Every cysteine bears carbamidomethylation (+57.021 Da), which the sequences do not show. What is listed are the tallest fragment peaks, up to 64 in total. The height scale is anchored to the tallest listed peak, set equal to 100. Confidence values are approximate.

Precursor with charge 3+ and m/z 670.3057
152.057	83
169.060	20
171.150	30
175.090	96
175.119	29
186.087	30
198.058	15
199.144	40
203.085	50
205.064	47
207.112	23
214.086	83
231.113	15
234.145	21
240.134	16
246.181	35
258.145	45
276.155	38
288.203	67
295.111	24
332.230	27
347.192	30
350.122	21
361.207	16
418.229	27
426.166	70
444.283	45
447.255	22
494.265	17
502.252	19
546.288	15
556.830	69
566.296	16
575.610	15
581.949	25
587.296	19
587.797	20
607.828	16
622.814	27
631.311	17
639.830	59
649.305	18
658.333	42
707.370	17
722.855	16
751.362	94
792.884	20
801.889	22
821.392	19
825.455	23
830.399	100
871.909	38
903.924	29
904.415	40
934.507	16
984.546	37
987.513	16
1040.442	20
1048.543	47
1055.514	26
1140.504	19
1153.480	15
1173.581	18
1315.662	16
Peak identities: 276.155 is y2, 347.192 is y3, 418.229 is y4, 546.288 is y5, 987.513 is y9, 494.265 is y9++, 1173.581 is y11, 587.296 is y11++, 622.814 is y12++, 1315.662 is y13, 658.333 is y13++, 722.855 is y14++, 751.362 is y15++, 801.889 is y16++, 830.399 is y17++, 903.924 is y18++, 203.085 is b2, 350.122 is b3, 258.145 is y2-H2O, 792.884 is y16-H2O++, 821.392 is y17-H2O++, 175.090 is a2, 587.797 is y11++ isotope
First choice: AMM[Oxidation]GTGEAAGEDRAVQAAEK
Confidence: 99%
Mods: oxidation on M3; Theoretical neutral mass: 2007.8990 Da; Mass error: -1.8 ppm; Bonds covered: 13 of 19; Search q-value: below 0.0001; Source protein: Cell division protein FtsZ (ftsZ, Q5LU54); Protein positions: 227-246; Residues whose order the peaks leave open: A1-M2, G10-E11, D12-V15, E19-K20

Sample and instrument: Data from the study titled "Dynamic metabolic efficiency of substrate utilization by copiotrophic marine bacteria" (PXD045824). The study's record names Alteromonas macleodii and Ruegeria pomeroyi DSS-3. The sample: strain: DSS-3; material: cells; medium: glucose + acetate. Digestion protease: trypsin. Instrument = Orbitrap Fusion.